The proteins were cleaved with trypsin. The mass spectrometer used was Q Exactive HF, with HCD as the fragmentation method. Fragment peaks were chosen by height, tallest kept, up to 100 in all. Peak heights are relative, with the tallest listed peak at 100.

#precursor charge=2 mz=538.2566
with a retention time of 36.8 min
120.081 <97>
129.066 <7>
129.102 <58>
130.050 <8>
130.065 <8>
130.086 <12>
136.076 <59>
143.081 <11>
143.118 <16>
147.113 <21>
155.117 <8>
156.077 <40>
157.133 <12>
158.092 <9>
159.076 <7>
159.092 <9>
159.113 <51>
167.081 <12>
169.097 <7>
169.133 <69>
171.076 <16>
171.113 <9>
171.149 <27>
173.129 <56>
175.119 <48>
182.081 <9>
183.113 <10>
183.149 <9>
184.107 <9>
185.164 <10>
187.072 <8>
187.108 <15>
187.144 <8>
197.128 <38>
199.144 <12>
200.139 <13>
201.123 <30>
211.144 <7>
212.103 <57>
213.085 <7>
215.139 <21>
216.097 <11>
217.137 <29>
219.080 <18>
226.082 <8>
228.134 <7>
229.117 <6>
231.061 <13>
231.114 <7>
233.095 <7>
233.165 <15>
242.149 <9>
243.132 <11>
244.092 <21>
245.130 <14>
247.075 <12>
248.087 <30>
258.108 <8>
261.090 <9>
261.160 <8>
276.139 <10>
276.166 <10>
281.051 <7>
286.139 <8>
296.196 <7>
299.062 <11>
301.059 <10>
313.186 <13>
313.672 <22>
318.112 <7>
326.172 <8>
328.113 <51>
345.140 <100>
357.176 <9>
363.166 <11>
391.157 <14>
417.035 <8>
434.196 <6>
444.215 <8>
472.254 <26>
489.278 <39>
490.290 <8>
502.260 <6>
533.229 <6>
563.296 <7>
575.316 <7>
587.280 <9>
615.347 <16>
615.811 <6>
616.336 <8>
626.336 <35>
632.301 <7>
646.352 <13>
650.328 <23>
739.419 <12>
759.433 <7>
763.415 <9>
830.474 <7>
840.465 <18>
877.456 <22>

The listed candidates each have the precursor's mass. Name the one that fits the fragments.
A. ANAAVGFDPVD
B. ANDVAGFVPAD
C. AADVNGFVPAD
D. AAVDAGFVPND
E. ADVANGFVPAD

The answer is D.

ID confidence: confident
Identified fragments: 248.087 = y2 | 345.140 = y3 | 143.081 = b2 | 242.149 = b3 | 357.176 = b4 | 632.301 = b7 | 231.061 = y2-17 | 328.113 = y3-17 | 120.081 = F immonium